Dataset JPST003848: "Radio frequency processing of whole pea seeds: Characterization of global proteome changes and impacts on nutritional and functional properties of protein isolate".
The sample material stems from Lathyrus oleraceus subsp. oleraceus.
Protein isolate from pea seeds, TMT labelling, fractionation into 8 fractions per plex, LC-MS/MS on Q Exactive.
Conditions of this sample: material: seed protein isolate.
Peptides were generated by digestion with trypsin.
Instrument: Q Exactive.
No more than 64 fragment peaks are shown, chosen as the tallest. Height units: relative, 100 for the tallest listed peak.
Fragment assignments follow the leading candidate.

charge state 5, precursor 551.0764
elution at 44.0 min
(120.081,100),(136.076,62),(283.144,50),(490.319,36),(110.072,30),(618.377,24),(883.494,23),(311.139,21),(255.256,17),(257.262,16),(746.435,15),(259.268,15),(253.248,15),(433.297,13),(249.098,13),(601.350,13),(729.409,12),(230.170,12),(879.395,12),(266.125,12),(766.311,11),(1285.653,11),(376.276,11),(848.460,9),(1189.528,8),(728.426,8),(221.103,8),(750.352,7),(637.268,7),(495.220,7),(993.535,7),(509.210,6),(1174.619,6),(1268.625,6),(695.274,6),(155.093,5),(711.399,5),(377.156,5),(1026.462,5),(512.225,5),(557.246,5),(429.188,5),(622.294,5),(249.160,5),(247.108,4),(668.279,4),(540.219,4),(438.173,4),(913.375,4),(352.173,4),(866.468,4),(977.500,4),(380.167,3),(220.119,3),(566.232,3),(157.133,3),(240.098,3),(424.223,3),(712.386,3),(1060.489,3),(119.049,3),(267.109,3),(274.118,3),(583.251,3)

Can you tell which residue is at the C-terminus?
K, lysine.

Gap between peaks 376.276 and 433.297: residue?
Taking the difference yields 57.021, in agreement with glycine (G), residue mass 57.021.

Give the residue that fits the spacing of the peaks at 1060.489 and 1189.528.
The gap comes to 129.039. The residue that fits is glutamate (E), residue mass 129.043.

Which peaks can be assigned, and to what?
376.276 [y1+ +K[+229.1629]]; 433.297 [y2+ +G]; 490.319 [y3+ +G]; 618.377 [y4+ +Q]; 746.435 [y5+ +Q]; 883.494 [y6+ +H]; 1174.619 [y8+ +YQ]; 311.139 [b2+ +FY]; 424.223 [b3+ +L]; 1060.489 [b9+]; 1189.528 [b10+ +E]; 601.350 [y4-NH3+]; 729.409 [y5-NH3+]; 866.468 [y6-NH3+]; 1285.653 [y9-NH3+]; 283.144 [a2+]; 249.098 [HE-H2O internal]; 266.125 [QH internal]; 267.109 [HE internal]; 380.167 [AGNH internal]; 429.188 [YQH internal]; 438.173 [GNHE internal]; 509.210 [NHEQ internal]; 557.246 [QYQH internal]; 110.072 [imm. H]; 120.081 [imm. F]; 136.076 [imm. Y]; 230.170 [tag ion]

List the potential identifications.
FYLAGNHEQEFLQYQHQQGGK[+229.1629] (near certain, 99%)

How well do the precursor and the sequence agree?
The calculated m/z comes out at 551.0754, for an error of +1.9 ppm.

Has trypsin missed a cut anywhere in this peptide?
None were missed.

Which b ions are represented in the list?
b2, b3, b9 and b10.

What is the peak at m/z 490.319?
The ion y3+ accounts for m/z 490.319: the last 3 residues (GGK), charge 1+.